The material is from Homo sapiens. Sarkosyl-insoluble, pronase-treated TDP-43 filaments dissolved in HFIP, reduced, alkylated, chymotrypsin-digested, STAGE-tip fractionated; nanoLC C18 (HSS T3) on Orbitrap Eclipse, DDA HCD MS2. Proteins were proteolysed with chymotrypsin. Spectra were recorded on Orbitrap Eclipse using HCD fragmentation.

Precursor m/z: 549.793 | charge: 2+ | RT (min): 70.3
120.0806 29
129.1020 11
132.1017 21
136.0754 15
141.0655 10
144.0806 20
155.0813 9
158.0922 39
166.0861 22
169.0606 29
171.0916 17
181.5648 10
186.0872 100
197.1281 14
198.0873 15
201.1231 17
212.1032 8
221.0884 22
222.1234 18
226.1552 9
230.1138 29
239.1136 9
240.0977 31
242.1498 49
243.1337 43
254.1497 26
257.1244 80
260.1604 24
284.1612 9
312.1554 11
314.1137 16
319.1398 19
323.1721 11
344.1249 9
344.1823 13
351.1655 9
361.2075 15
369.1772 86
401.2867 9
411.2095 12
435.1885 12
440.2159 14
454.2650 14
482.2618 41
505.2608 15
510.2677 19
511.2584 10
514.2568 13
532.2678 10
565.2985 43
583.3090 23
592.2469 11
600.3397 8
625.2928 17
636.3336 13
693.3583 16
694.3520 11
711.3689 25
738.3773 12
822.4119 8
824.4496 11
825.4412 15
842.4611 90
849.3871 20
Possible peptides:
1. NAAPGVDLTQL [99%]
Formula: C47H79N13O17
Theoretical neutral mass: 1097.5717 Da
Explained intensity: 59%
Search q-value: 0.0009
From protein: Keratin, type I cytoskeletal 10 (KRT10, P13645)
Location: 307-317
Specificity: one end was not made by the enzyme
Identified fragments: {"132.1017": "y1", "260.1604": "y2", "361.2075": "y3", "842.4611": "y8", "186.0872": "b2", "257.1244": "b3", "510.2677": "b6", "625.2928": "b7", "738.3773": "b8", "242.1498": "y2-18", "243.1337": "y2-17", "344.1823": "y3-17", "824.4496": "y8-18", "825.4412": "y8-17", "169.0606": "b2-17", "239.1136": "b3-18", "240.0977": "b3-17", "158.0922": "a2", "155.0813": "int. PG", "212.1032": "int. TQ-18", "230.1138": "int. TQ", "254.1497": "int. PGV", "369.1772": "int. PGVD", "482.2618": "int. PGVDL", "583.3090": "int. PGVDLT"}